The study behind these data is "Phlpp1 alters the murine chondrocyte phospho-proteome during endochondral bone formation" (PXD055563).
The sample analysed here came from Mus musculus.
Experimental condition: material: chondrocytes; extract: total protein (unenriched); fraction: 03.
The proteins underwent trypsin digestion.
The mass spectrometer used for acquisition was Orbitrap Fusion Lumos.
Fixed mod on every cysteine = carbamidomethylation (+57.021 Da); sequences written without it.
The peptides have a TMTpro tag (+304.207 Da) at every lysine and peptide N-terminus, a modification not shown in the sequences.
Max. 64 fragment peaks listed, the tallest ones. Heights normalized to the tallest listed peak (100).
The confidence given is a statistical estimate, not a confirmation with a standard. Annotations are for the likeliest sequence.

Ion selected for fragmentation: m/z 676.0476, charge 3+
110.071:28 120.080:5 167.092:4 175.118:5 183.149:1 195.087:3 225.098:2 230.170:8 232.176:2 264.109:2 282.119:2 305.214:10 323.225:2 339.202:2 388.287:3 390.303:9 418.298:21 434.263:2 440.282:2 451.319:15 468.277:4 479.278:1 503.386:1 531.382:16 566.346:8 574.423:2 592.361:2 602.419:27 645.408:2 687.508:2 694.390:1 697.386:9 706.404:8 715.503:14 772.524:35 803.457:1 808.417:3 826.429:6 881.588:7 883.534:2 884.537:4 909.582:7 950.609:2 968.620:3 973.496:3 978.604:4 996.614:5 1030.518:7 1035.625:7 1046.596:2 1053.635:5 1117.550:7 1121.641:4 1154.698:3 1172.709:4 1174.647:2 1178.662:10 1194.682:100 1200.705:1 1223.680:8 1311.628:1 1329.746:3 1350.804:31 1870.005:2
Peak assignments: [(451.319, "y1 +K"), (566.346, "y2 +D"), (697.386, "y3 +M"), (826.429, "y4 +E"), (973.496, "y5 +F"), (1030.518, "y6 +G"), (1117.550, "y7 +S"), (1311.628, "y9 +GH"), (418.298, "b1 +I"), (531.382, "b2 +I"), (602.419, "b3 +A"), (715.503, "b4 +L"), (772.524, "b5 +G"), (909.582, "b6 +H"), (996.614, "b7 +S"), (1053.635, "b8 +G"), (1200.705, "b9 +F"), (1329.746, "b10 +E"), (808.417, "y4-H2O"), (978.604, "b7-H2O"), (1035.625, "b8-H2O"), (390.303, "a1"), (503.386, "a2"), (574.423, "a3"), (687.508, "a4"), (881.588, "a6"), (968.620, "a7"), (1172.709, "a9"), (167.092, "GH-CO internal"), (195.087, "GH internal"), (225.098, "HS internal"), (264.109, "GHS-H2O internal"), (282.119, "GHS internal"), (110.071, "H immonium"), (120.080, "F immonium"), (305.214, "intact tag")]
Assignment: IIALGHSGFEMDK - confident
Elemental formula: C79[13C]14H150N18[15N]4O25S
Monoisotopic mass: 2025.1214 Da
Intensity explained: 57%
Cleavages seen: 12 of 12
Precursor neutral mass: 2025.121 Da
Stretches of unproven order: none